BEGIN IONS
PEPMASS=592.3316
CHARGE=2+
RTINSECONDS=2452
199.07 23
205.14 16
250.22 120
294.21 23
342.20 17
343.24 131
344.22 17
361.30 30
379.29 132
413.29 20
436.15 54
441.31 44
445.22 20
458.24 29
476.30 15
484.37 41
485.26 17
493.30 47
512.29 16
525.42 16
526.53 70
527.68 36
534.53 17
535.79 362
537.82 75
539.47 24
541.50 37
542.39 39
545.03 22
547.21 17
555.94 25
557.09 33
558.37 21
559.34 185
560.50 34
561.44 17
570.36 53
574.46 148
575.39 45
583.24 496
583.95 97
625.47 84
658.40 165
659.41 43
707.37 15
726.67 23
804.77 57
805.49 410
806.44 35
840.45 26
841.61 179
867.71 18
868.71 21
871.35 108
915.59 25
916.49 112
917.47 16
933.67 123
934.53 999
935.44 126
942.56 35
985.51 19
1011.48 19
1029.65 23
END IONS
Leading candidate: LK[+8.0142]EFVTDTSK[+8.0142]
ID confidence: near certain
Other possibilities: -
Modifications: a heavy SILAC label on K2 and a heavy SILAC label on K10; Molecular formula: C40[13C]12H86N8[15N]4O18; Calculated mass: 1182.6467 Da; Backbone bonds with an ion: 9 of 9; Species: Staphylococcus aureus; Order taken from the database: none
Ion assignments: 343.24 -> y3, 458.24 -> y4, 559.34 -> y5, 658.40 -> y6, 805.49 -> y7, 934.53 -> y8, 535.79 -> y9++, 250.22 -> b2, 379.29 -> b3, 625.47 -> b5, 841.61 -> b7, 942.56 -> b8, 1029.65 -> b9, 441.31 -> y4-NH3, 542.39 -> y5-NH3, 916.49 -> y8-H2O, 361.30 -> b3-H2O, 583.24 -> precursor-H2O++, 560.50 -> y5 isotope, 659.41 -> y6 isotope, 806.44 -> y7 isotope, 935.44 -> y8 isotope

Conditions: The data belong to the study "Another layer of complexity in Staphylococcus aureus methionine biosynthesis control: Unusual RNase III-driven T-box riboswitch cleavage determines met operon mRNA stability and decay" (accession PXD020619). Sample from Staphylococcus aureus subsp. aureus str. Newman. Cleaved with trypsin. Fragmentation mode: CID. The fragment scans are low resolution (about ±0.5 m/z).